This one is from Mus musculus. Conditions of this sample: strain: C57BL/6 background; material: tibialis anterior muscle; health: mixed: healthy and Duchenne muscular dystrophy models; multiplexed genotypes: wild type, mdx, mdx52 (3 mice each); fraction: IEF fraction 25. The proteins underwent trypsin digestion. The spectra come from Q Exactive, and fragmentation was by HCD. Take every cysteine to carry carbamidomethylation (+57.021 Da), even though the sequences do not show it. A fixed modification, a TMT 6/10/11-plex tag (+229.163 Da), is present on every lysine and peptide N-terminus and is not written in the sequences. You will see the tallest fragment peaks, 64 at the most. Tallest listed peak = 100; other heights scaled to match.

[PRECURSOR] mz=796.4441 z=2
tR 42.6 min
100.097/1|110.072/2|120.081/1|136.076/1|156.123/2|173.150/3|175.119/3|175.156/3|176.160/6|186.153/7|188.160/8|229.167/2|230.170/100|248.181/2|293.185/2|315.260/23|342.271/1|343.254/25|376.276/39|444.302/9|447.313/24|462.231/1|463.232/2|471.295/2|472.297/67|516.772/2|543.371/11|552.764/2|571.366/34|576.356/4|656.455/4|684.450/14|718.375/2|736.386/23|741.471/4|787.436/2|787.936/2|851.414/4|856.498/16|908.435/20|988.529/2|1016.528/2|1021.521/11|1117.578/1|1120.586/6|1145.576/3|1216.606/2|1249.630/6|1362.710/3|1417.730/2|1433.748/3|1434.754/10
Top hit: IEVIGDCEAK
Match confidence: 0.99
Error: +2.7 ppm | Share of listed intensity explained: 87% | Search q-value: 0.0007 | Protein: Asparaginyl-tRNA synthetase (Nars2, Q8BGV0) | Protein positions: 115-124 | Observed mass: 1590.874 Da | Residues whose order the peaks leave open: none
Assigned peaks: 230.170: intact tag, 315.260: a1, 343.254: b1, 376.276: y1, 444.302: a2, 447.313: y2, 472.297: b2, 543.371: a3, 571.366: b3, 576.356: y3, 656.455: a4, 684.450: b4, 718.375: y4-H2O, 736.386: y4, 741.471: b5, 787.436: precursor-H2O²⁺, 787.936: precursor-NH3²⁺, 851.414: y5, 856.498: b6, 908.435: y6, 988.529: a7, 1016.528: b7, 1021.521: y7, 1117.578: a8, 1120.586: y8, 1145.576: b8, 1216.606: b9, 1249.630: y9